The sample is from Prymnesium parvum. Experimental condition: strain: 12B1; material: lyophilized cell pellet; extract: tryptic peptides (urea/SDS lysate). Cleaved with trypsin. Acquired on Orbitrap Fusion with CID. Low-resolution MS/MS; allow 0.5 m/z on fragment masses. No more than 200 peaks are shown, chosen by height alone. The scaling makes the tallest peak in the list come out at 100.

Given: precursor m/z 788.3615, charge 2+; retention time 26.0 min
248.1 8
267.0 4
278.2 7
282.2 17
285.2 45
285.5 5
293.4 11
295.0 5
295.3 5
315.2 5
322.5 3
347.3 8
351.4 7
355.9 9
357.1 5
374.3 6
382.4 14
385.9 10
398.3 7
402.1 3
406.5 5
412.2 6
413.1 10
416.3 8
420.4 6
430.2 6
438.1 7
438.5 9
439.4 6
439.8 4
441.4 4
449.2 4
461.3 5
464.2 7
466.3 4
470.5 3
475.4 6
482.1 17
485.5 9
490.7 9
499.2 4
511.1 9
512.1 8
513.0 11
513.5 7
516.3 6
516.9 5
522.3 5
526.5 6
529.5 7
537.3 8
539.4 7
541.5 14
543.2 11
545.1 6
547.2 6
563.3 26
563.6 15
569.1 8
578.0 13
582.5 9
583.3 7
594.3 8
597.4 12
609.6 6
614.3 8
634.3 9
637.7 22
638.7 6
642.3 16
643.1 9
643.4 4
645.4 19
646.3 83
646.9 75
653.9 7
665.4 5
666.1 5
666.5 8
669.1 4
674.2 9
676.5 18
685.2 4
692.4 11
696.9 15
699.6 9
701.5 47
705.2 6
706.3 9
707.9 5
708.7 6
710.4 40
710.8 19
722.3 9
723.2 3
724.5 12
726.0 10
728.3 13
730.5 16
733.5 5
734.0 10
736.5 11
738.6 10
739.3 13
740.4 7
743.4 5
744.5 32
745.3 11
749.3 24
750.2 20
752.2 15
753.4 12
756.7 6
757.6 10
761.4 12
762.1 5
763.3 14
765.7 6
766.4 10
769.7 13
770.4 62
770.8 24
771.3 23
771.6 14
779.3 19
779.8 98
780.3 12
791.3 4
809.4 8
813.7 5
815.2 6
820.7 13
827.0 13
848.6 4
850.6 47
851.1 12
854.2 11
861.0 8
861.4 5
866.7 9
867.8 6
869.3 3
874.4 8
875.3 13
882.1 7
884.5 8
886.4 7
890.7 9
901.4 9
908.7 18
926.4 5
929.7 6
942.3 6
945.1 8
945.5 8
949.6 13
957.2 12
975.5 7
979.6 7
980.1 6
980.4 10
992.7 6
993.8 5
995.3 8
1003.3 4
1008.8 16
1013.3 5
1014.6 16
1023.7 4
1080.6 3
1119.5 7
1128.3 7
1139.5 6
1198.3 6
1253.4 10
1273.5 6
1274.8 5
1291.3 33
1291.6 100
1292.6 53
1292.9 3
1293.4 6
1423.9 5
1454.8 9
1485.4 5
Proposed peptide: GVQPNTETGESETAR - 99%
Formula: C62H102N20O28; Theoretical neutral mass: 1574.7172 Da; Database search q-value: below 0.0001; Protein: ATP-dependent RNA helicase (AB1Y20_017383, A0AB34JL45); Position in protein: 376-390; Taxon: Prymnesium parvum; Observed mass: 1574.708 Da; Order not shown by the fragments: G1-V2, S11-E12, T13-R15
Fragment annotation: b_3+ 285.2; y_3+ 347.3; b_4+ 382.4; y_5+ 563.3; b_6+ 597.4; y_12++ 646.3; y_6+ 692.4; y_13++ 710.4; y_7+ 749.3; parent-H2O++ 779.8; b_8-H2O+ 809.4; y_8+ 850.6; b_9+ 884.5; y_9+ 979.6; b_10+ 1013.3; y_10+ 1080.6; y_12+ 1291.6; y_12+ 13C 1292.6